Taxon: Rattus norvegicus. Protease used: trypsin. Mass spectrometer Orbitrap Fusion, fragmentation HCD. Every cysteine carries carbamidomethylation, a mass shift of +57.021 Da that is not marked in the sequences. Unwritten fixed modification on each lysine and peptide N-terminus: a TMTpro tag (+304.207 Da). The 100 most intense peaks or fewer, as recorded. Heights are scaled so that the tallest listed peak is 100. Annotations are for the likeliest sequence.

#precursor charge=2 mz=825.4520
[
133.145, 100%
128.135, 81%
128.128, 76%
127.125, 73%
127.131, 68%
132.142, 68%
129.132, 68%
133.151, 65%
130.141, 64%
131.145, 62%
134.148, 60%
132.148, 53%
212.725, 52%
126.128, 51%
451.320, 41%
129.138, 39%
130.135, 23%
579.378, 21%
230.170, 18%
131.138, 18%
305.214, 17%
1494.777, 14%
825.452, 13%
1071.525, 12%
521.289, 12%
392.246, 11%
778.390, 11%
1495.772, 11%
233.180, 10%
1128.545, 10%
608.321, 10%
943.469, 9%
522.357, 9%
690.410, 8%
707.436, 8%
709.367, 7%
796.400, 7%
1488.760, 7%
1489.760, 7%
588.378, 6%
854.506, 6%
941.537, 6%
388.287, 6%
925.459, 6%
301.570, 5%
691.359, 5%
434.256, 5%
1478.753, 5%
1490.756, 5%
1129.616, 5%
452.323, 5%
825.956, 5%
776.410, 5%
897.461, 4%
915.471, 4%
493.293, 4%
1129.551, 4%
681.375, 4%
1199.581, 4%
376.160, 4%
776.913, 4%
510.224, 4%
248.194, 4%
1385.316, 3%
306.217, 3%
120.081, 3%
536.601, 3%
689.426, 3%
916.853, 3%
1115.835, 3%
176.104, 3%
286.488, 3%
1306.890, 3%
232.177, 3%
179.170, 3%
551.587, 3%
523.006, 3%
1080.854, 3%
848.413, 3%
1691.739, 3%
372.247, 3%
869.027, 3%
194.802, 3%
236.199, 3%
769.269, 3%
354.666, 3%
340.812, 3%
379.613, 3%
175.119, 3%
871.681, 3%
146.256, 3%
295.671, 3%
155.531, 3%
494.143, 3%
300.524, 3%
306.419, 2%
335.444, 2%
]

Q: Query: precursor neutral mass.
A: 1648.889 Da, where the mass equals 2 times (m/z − 1.00728).

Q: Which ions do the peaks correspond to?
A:
m/z 451.320: y1+
m/z 522.357: y2+
m/z 579.378: y3+
m/z 707.436: y4+
m/z 854.506: y5+
m/z 941.537: y6+
m/z 1129.616: y8+
m/z 392.246: b1+
m/z 521.289: b2+
m/z 608.321: b3+
m/z 709.367: b4+
m/z 796.400: b5+
m/z 943.469: b6+
m/z 1071.525: b7+
m/z 1128.545: b8+
m/z 1199.581: b9+
m/z 689.426: y4-H2O+
m/z 690.410: y4-NH3+
m/z 691.359: b4-H2O+
m/z 778.390: b5-H2O+
m/z 925.459: b6-H2O+
m/z 493.293: a2+
m/z 681.375: a4+
m/z 915.471: a6+
m/z 825.452: precursor++
m/z 120.081: imm F
m/z 305.214: intact tag
m/z 126.128: tag reporter
m/z 127.125: tag reporter
m/z 127.131: tag reporter
m/z 128.128: tag reporter
m/z 128.135: tag reporter
m/z 129.132: tag reporter
m/z 129.138: tag reporter
m/z 130.135: tag reporter
m/z 130.141: tag reporter
m/z 131.138: tag reporter
m/z 131.145: tag reporter
m/z 132.142: tag reporter
m/z 132.148: tag reporter
m/z 133.145: tag reporter
m/z 133.151: tag reporter
m/z 134.148: tag reporter
m/z 306.217: intact tag 13C
m/z 452.323: y1+ 13C
m/z 825.956: precursor++ 13C
m/z 1129.551: b8+ 13C

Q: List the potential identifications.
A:
#1 SESTSFQGAK, confident, 99%

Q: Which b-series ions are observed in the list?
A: b1, b2, b3, b4, b5, b6, b7, b8 and b9.